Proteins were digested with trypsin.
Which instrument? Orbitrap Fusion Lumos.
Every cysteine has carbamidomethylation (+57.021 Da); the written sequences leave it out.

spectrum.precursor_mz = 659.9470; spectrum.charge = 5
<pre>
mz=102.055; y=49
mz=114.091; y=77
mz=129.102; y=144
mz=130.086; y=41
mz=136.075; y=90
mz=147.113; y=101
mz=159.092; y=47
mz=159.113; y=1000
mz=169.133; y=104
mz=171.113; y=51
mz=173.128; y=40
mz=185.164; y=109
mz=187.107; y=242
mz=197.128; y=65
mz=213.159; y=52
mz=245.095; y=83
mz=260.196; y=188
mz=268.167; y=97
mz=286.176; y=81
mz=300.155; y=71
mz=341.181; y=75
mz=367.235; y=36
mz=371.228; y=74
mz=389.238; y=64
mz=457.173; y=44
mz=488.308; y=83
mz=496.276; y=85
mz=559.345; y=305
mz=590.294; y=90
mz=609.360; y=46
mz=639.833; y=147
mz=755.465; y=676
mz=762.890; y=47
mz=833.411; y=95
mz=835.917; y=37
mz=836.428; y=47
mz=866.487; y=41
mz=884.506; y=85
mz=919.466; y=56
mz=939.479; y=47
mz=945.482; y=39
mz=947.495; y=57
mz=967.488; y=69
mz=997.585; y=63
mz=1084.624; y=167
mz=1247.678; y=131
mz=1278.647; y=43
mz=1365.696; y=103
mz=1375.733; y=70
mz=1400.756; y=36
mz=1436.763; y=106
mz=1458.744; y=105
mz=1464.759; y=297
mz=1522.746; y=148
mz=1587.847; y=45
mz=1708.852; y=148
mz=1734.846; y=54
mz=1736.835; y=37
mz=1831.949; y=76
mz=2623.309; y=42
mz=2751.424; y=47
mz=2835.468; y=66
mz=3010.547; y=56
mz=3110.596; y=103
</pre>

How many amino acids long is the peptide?
30 residues long.

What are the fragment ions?
147.113,y1
260.196,y2
389.238,y3
488.308,y4
559.345,y5
755.465,y7
884.506,y8
997.585,y9
1084.624,y10
1247.678,y11
1587.847,y14
1831.949,y16
3010.547,y27
187.107,b2
286.176,b3
1365.696,b13
1464.759,b14
1708.852,b16
129.102,y1-H2O
130.086,y1-NH3
371.228,y3-H2O
268.167,b3-H2O
1400.756,b14-CH4SO
159.113,a2
1436.763,a14
169.133,int(VP-CO)
171.113,int(LG)
185.164,int(VL-CO)
197.128,int(VP)
213.159,int(VL)
245.095,int(PM[Oxidation])
300.155,int(AVE)
341.181,int(PDK)
367.235,int(PVAV)
457.173,int(PM[Oxidation]PD)
496.276,int(PVAVE)
609.360,int(PVAVEL)
102.055,Imm-E
136.075,Imm-Y

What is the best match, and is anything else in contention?
SVVLM[Oxidation]SHLGRPDGVPM[Oxidation]PDKYSLEPVAVELK
How sure: very high, 98%